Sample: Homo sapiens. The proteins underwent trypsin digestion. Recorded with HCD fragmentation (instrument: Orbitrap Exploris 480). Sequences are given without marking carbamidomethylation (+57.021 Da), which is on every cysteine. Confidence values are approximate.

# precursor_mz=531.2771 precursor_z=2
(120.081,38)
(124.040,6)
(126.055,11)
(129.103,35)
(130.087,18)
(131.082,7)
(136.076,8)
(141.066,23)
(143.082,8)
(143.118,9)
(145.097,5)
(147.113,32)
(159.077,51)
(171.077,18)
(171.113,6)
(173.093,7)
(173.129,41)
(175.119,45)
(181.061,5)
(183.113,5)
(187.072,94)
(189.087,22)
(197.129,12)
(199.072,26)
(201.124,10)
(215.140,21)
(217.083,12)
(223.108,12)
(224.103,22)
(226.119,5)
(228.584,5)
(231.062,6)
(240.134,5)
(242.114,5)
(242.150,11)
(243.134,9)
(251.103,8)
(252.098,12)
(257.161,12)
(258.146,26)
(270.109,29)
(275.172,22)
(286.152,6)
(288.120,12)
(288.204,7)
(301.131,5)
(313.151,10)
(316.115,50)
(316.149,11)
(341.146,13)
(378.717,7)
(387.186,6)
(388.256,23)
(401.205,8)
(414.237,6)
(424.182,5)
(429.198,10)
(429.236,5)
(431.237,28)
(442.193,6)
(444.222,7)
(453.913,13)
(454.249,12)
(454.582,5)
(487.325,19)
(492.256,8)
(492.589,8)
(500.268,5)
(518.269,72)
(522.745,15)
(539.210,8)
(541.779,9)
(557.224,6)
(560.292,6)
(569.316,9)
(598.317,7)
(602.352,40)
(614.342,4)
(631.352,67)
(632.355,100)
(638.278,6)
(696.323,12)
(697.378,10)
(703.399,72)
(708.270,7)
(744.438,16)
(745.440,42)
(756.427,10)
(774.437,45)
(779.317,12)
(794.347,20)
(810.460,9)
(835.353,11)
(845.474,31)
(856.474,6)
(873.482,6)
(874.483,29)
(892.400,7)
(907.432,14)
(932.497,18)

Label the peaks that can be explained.
- y1-H2O, 129.103
- y1-NH3, 130.087
- y1, 147.113
- a2, 189.087
- b2-H2O, 199.072
- b2, 217.083
- y2-H2O, 257.161
- y2-NH3, 258.146
- b3-H2O, 270.109
- y2, 275.172
- b3, 288.120
- int. TDV, 316.149
- b4-H2O, 341.146
- y7-H2O²⁺, 378.717
- int. ATDV, 387.186
- y3, 388.256
- y8-H2O²⁺, 414.237
- int. TDVL, 429.236
- b5-H2O, 442.193
- y4, 487.325
- b6-H2O, 557.224
- y5, 602.352
- y6, 703.399
- y7-H2O, 756.427
- y7, 774.437
- y8, 845.474

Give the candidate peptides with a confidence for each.
ESAATDVLQK
Assignment confidence: 99%
Another precursor seems to contribute: GEEILSGAQR (2+), giving y1 175.119, b2 187.072, b3 316.115, b4 429.198, y4 431.237, y5 518.269, y6 631.352, y7 744.438, y8 873.482